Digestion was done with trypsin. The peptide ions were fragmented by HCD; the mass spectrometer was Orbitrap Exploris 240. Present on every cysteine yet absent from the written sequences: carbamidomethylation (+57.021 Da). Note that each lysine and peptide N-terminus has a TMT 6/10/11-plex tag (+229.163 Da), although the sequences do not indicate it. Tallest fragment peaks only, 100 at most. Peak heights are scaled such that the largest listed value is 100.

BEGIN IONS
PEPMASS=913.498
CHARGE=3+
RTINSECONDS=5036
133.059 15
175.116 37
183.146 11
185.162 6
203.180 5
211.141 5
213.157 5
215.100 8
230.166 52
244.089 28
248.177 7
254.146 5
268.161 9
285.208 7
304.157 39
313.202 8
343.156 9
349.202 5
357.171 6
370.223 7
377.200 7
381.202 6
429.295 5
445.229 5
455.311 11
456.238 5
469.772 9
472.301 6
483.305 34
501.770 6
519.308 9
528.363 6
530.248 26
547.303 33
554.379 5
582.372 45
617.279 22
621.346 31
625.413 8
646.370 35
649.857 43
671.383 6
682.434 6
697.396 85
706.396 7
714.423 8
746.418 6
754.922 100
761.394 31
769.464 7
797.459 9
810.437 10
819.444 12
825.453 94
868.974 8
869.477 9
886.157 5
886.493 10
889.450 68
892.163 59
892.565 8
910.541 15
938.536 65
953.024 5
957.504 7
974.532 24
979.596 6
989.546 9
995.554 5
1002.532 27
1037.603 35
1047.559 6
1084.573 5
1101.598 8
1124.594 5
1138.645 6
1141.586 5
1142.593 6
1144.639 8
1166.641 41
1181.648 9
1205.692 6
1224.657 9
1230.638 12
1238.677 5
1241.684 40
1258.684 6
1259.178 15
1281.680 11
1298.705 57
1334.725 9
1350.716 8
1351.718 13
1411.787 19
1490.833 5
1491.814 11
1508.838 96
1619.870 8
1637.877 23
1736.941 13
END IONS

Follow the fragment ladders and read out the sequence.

Neutral precursor mass: 2737.472 Da, from m/z 913.498 at charge 3+.

Here is the y series, read from the C-terminus and starting from water plus a proton (19.018):
y1 175.116: +156.098 = R
y2 304.157: +129.041 = E
y4 530.248: +226.091 = a gap (could be E + P, in either order)
y5 617.279: +87.031 = S
y6 974.532: +357.253 = K(+229.16)
y8 1144.639: +170.107 = a gap (could be A + V, or G + L/I, in either order)
y9 1241.684: +97.045 = P
y10 1298.705: +57.021 = G
y11 1411.787: +113.082 = L/I
y12 1508.838: +97.051 = P
y13 1637.877: +129.039 = E
y14 1736.941: +99.064 = V
Gap between the last y ion and the whole peptide (MH+): 1001.54 = residues left unassigned

Beginning at a proton (1.007), read the b ions from the N-terminus:
b1 377.200: +376.193 = M(+15.99) with the terminal +229.16
b3 547.303: +170.103 = a gap (could be A + V, or G + L/I, in either order)
b4 646.370: +99.067 = V
b5 761.394: +115.024 = D
b6 889.450: +128.056 = Q
b7 1002.532: +113.082 = L/I
b8 1101.598: +99.066 = V
b9 1230.638: +129.040 = E

So far the sequence reads M[+15.9949](170.103 Da)VDQLVEPLGP(170.107 Da)KS(226.091 Da)ER, with masses in place of the unread parts. Any L could be I.

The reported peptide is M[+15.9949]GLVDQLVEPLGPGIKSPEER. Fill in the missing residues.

170.103 = GL (calculated 170.106)
170.107 = GI (calculated 170.106)
226.091 = PE (calculated 226.095)
Its calculated mass is 2737.509 Da, and the precursor gives 2737.472.

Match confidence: 99%
Fragment annotation: 754.92 -> y12(2+), 1508.84 -> y12, 825.45 -> b6-CH4SO, 697.40 -> y11-H2O(2+), 889.45 -> b6, 938.54 -> b7-CH4SO, 892.16 -> p-CH4SO(3+), 1298.71 -> y10, 230.17 -> tag ion, 582.37 -> b4-CH4SO, 649.86 -> y10(2+), 1166.64 -> b9-CH4SO, 1241.68 -> y9, 304.16 -> y2, 175.12 -> y1, 1037.60 -> b8-CH4SO, 646.37 -> b4, 483.31 -> b3-CH4SO, 547.30 -> b3, 621.35 -> y9(2+), 761.39 -> b5, 244.09 -> int DQ, 1002.53 -> b7, 530.25 -> y4, 974.53 -> y6, 1637.88 -> y13, 617.28 -> y5, 1411.79 -> y11, 1736.94 -> y14, 1230.64 -> b9, 819.44 -> y13(2+), 1491.81 -> y12-NH3, 183.15 -> int PL-CO, 1281.68 -> y10-NH3, 810.44 -> y13-H2O(2+), 869.48 -> y14(2+) 13C, 1181.65 -> y20(2+), 343.16 -> int VDQ, 989.55 -> y16(2+), 268.16 -> int PLG, 1224.66 -> y9-NH3, 519.31 -> a3, 1619.87 -> y13-H2O, 1144.64 -> y8, 1101.60 -> b8, 215.10 -> int VD, 868.97 -> y14(2+), 625.41 -> int PGIK, 370.22 -> b2-CH4SO, 706.40 -> y11(2+), 377.20 -> b1, 957.50 -> y6-NH3, 671.38 -> int KSPE, 357.17 -> int DQL, 528.36 -> int GIK, 185.16 -> int LV-CO, 349.20 -> a1, 211.14 -> int PL, 1490.83 -> y12-H2O, 1084.57 -> b8-NH3, 213.16 -> int LV, 456.24 -> int LVDQ